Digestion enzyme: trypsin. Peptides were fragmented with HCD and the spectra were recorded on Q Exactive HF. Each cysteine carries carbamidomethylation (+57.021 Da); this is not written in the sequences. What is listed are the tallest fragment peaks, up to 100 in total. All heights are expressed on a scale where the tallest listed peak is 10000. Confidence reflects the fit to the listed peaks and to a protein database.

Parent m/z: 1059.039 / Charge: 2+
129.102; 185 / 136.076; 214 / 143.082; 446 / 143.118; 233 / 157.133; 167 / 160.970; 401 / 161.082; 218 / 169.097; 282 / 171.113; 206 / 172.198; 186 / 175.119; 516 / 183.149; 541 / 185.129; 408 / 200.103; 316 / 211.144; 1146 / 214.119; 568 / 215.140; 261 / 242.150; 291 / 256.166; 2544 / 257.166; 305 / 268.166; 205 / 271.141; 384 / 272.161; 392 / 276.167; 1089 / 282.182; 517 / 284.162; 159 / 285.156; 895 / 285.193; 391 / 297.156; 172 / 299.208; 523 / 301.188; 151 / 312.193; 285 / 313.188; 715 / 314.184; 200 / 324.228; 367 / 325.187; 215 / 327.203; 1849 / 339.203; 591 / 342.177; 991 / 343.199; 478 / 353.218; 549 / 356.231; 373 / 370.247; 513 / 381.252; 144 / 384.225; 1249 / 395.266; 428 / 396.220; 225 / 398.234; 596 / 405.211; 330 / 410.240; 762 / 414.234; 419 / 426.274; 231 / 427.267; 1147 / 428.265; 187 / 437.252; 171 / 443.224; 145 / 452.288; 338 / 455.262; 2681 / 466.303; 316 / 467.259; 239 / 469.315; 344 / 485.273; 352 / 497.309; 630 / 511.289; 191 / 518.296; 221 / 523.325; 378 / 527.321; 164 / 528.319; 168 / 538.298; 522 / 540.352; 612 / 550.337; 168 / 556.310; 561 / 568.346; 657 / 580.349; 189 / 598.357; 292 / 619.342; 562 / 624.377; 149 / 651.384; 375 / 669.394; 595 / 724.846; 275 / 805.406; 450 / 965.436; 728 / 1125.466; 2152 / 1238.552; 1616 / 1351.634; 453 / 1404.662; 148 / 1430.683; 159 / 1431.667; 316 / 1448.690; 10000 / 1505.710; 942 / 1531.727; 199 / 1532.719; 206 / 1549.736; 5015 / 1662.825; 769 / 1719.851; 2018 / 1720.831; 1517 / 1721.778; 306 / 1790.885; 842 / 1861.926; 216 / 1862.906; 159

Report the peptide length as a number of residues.
Residues: 20.

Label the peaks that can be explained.
y1: 175.119
y2: 276.167
y3: 405.211
y4: 518.296
y5: 619.342
y7: 805.406
y8: 965.436
y9: 1125.466
y10: 1238.552
y11: 1351.634
y12: 1448.690
y12(2+): 724.846
y13: 1549.736
y14: 1662.825
y15: 1719.851
y16: 1790.885
y17: 1861.926
b2: 143.082
b3: 256.166
b4: 327.203
b6: 455.262
b7: 568.346
b8: 669.394
y12-H2O: 1430.683
y12-NH3: 1431.667
y13-H2O: 1531.727
y13-NH3: 1532.719
b6-H2O: 437.252
b7-H2O: 550.337
b8-H2O: 651.384
a4: 299.208
a6: 427.267
a7: 540.352
internal GI-CO: 143.118
internal AL-CO: 157.133
internal GI: 171.113
internal PI-CO: 183.149
internal AL: 185.129
internal AAG: 200.103
internal PI: 211.144
internal IT: 215.140
internal AGI: 242.150
internal GIT: 272.161
internal ITP: 312.193
internal LAAG: 313.188
internal PII: 324.228
internal AGIT: 343.199

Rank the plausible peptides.
AALAAGITPIICCGETLETR - 0.99

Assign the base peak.
The annotation at m/z 1448.690 is y12, which stands for the last 12 residues (PIICCGETLETR), charge 1+.